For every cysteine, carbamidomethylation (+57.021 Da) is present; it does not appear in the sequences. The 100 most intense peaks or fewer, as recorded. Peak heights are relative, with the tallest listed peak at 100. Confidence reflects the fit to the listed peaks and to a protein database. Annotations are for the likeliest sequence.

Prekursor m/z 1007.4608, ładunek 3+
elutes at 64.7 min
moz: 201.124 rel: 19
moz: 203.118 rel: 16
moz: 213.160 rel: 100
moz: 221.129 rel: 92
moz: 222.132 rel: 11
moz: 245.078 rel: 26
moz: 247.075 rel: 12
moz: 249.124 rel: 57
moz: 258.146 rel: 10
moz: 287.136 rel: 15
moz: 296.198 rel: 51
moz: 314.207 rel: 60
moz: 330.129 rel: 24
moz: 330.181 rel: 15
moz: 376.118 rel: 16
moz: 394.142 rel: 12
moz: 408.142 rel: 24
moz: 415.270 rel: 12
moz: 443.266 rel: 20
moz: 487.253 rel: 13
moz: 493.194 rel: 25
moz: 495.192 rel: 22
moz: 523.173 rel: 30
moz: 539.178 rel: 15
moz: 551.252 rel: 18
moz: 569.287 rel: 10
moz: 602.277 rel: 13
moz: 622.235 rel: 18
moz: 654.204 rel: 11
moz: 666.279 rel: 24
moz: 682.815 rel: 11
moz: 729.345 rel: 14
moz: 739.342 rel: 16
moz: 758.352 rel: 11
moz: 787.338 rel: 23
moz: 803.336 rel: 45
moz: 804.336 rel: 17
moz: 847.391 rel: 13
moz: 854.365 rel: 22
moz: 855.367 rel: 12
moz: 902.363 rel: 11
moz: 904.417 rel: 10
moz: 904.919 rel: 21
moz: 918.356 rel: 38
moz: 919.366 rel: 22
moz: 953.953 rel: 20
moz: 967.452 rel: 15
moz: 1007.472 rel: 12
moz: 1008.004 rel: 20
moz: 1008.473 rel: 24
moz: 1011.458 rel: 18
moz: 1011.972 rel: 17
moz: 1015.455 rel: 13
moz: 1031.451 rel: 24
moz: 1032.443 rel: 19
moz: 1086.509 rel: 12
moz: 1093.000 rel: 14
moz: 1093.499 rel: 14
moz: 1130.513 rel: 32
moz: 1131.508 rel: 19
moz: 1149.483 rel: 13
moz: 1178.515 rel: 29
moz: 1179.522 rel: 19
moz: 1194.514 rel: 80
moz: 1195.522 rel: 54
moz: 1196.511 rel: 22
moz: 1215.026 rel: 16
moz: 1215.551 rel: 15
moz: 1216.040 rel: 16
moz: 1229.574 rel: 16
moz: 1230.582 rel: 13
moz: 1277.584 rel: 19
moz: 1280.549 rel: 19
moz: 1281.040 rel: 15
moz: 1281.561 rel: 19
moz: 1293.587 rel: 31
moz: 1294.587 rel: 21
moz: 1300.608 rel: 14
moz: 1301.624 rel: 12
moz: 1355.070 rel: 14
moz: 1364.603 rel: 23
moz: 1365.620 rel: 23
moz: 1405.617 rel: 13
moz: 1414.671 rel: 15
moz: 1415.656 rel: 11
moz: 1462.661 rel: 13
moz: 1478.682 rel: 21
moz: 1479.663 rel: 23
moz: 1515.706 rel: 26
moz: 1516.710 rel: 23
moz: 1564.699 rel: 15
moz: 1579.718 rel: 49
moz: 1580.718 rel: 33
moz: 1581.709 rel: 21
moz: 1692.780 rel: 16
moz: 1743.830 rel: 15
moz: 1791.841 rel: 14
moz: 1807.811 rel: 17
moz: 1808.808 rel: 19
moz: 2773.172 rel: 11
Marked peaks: {"551.252": "y4", "666.279": "y5", "803.336": "y6", "918.356": "y7", "1031.451": "y8", "1194.514": "y9", "1293.587": "y10", "1364.603": "y11", "682.815": "y11^2+", "1478.682": "y12", "1579.718": "y13", "1692.780": "y14", "1807.811": "y15", "904.417": "y15^2+", "953.953": "y16^2+", "1011.458": "y17^2+", "1093.000": "y18^2+", "1215.026": "y20^2+", "1280.549": "y21^2+", "213.160": "b2", "314.207": "b3", "258.146": "y2-NH3", "487.253": "y4-CH4SO", "602.277": "y5-CH4SO", "739.342": "y6-CH4SO", "854.365": "y7-CH4SO", "967.452": "y8-CH4SO", "1130.513": "y9-CH4SO", "1414.671": "y12-CH4SO", "1515.706": "y13-CH4SO", "1743.830": "y15-CH4SO", "296.198": "b3-H2O", "443.266": "b4-H2O", "287.136": "internal-TNA", "330.129": "internal-DVD", "376.118": "internal-MDE", "394.142": "internal-FMD", "408.142": "internal-DEY", "493.194": "internal-YDVD", "495.192": "internal-TFMD", "804.336": "y6 M+1", "855.367": "y7-CH4SO M+1", "904.919": "y15^2+ M+1", "919.366": "y7 M+1", "1093.499": "y18^2+ M+1", "1131.508": "y9-CH4SO M+1", "1195.522": "y9 M+1", "1281.040": "y21^2+ M+1", "1294.587": "y10 M+1", "1516.710": "y13-CH4SO M+1", "1580.718": "y13 M+1", "1581.709": "y13 M+2", "1808.808": "y15 M+1"}
Candidates:
  LVTFMDEYDVDITNAVYLDHDEM[Oxidation]QK (99%)
Mods: oxidation on M23 | Elemental formula: C132H198N30O47S2 | Share of listed intensity explained: 60% | Bonds covered: 19 of 24 | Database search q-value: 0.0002 | Protein's organism: Galleria mellonella | Precursor neutral mass: 3019.361 Da | Order taken from the database: L1-V2, D6-E7, E22-K25

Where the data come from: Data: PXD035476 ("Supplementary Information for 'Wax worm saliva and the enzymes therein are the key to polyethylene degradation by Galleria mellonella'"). The origin of the sample is Galleria mellonella. The study asks whether wax worm (Galleria mellonella larva) saliva and its enzymes oxidize and depolymerize polyethylene. Saliva proteins were profiled by shotgun proteomics, and fractions from size exclusion and ion exchange chromatography were analysed to narrow down candidate oxidases. The sample: material: saliva; time: larva; medium: beeswax. Digestion enzyme: trypsin. Note that the instrument was Q Exactive HF.